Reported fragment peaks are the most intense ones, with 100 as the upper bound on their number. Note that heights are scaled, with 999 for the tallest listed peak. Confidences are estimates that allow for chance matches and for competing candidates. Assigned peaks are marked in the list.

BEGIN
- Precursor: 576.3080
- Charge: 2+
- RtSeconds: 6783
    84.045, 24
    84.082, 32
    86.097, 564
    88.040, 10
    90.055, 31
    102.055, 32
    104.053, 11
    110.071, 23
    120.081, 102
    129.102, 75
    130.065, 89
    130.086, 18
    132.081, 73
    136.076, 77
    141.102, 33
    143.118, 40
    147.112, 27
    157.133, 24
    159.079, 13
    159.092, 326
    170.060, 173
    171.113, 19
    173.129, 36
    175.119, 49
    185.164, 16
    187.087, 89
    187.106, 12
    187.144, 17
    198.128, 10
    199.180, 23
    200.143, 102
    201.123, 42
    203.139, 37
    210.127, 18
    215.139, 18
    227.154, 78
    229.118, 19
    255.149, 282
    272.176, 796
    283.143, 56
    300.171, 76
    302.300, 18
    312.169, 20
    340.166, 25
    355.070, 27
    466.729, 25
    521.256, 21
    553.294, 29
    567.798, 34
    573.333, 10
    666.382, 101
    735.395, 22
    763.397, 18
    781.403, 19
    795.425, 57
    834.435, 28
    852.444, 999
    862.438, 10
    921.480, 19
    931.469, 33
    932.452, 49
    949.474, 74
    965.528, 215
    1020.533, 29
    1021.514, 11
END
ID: unassigned
Observed mass: 1150.601 Da

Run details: Proteins were cut into peptides with trypsin.